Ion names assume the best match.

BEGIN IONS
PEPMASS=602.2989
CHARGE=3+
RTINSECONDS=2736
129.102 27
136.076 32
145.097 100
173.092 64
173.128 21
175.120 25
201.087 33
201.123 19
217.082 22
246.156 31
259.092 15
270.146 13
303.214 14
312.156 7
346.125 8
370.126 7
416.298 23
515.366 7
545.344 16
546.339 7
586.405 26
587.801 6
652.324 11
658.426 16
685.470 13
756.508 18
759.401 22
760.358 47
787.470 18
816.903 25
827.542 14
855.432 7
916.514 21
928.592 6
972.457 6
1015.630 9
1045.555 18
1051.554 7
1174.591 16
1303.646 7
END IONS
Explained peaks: 303.214 y2 +RK | 416.298 y3 +L | 545.344 y4 +E | 658.426 y5 +L | 787.470 y6 +E | 916.514 y7 +E | 1045.555 y8 +E | 1174.591 y9 +E | 587.801 y9++ | 1303.646 y10 +E | 652.324 y10++ | 760.358 y12++ +SE | 816.903 y13++ +L | 173.092 b2 +TA | 129.102 y1-H2O | 145.097 a2 | 173.128 int(LS-CO) | 201.123 int(LS) | 217.082 int(SE) | 259.092 int(EE) | 346.125 int(SEE)
Peptide: TALSEEEEEELELRK (confidence 99%)
Elemental formula: C75H125N19O32
Theoretical neutral mass: 1803.8738 Da
Share of listed intensity explained: 64%
Protein match: Midasin (Mdn1, A2ANY6)
Position in protein: 3553-3567
Protein's organism: Mus musculus
Observed mass: 1803.875 Da
Likely co-fragmented peptide: SSLGQDSDSTAAVAVLKR/3 at m/z 602.32, with 175.120 y1 | 515.366 y4 | 586.405 y5 | 685.470 y6 | 756.508 y7 | 827.542 y8 | 928.592 y9 | 1015.630 y10

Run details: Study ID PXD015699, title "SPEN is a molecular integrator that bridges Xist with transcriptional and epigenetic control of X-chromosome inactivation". The sample under study is from Mus musculus. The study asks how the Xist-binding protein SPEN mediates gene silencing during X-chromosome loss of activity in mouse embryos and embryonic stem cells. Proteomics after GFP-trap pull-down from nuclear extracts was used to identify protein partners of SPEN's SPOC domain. Recorded for this sample: material: nuclear extract; extract: GFP-trap immunoprecipitate. Digestion: trypsin. The fragmentation method was HCD, and the measurements were made on Q Exactive HF-X.